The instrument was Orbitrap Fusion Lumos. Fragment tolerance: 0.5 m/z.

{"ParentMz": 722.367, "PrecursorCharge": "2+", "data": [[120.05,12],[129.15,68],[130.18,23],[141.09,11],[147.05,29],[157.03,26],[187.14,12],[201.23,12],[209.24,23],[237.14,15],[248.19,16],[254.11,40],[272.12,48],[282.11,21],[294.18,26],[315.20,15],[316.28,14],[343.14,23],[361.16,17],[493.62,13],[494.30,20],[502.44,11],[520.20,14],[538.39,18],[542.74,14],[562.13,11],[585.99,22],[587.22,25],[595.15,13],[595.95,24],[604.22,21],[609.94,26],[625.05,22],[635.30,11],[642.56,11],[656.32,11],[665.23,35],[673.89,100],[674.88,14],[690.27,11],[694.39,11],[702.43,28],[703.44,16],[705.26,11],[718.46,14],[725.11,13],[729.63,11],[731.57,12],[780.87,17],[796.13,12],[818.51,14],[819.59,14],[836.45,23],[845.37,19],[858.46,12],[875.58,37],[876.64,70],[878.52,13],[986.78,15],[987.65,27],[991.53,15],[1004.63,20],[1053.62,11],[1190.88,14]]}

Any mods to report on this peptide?
Yes, this peptide has phosphorylation on S9.

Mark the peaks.
immonium F 120.05
a2 129.15
y1 147.05
b2 157.03
b3-H2O 254.11
b3 272.12
y2 294.18
a4 315.20
b4 343.14
y9-H3PO4++ 502.44
y5 702.43
y5 13C 703.44
y7-H3PO4 818.51
y8-H3PO4 875.58

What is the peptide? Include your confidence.
GVDAQGTLS(ph)KIFK
Posterior probability: 0.98
Close rivals: none

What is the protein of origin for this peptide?
Myelin basic protein (MBP, P02686), residues 277 to 289.

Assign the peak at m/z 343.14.
The signal at m/z 343.14 corresponds to b4, namely the first 4 residues (GVDA), charge 1+.

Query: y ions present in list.
y1, y2 and y5.

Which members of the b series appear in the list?
b2, b3 and b4.